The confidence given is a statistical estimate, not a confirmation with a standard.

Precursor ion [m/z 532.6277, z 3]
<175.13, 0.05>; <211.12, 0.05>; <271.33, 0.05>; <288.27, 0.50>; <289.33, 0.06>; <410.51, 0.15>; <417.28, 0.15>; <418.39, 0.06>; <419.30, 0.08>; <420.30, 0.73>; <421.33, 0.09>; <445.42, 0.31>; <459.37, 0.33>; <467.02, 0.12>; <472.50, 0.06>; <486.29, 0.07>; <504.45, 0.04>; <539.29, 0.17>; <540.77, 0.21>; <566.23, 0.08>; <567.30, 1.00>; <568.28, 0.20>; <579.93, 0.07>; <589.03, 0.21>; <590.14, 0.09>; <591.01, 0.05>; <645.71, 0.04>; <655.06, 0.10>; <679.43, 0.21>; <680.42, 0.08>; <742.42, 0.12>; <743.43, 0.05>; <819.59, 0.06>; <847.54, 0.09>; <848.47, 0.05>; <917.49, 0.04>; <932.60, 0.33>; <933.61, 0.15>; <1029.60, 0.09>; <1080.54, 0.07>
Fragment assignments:
175.13: y(1) +R
288.27: y(2) +L
417.28: y(3) +E
679.43: y(5) +YV
819.59: y(7) +T[Dehydrated]G
410.51: y(7)++
932.60: y(8) +L
467.02: y(8)++
1029.60: y(9) +P
589.03: y(10)++ +F
420.30: b(1) +[iTRAQ8plex]-D
567.30: b(2) +F
917.49: b(6)
459.37: b(6)++
1080.54: b(7) +Y
540.77: b(7)++
655.06: b(9)++ +VE
579.93: y(10)-H2O++
539.29: a(2)
418.39: y(3) isotope
421.33: b(1) isotope
568.28: b(2) isotope
680.42: y(5) isotope
933.61: y(8) isotope
Top hit: [iTRAQ8plex]-DFPLT[Dehydrated]GYVELR
Chance of being right: 0.85
Calculated mass: 1594.8662 Da | Error: -3.1 ppm | Bonds covered: 9 of 10 | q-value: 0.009 | Source protein: NADH dehydrogenase [ubiquinone] iron-sulfur protein 3, mitochondrial (Ndufs3, D3ZG43) | Protein positions: 282-292 | Residues the ladder does not order: T5-G6

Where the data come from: Sample species: Rattus rattus. Conditions of this sample: material: INS-1E insulinoma cells; strain: INS-1E. Proteolysis was carried out with trypsin. Precursors were fragmented using CID; instrument: LTQ Orbitrap Velos. Low-resolution MS/MS; allow 0.5 m/z on fragment masses.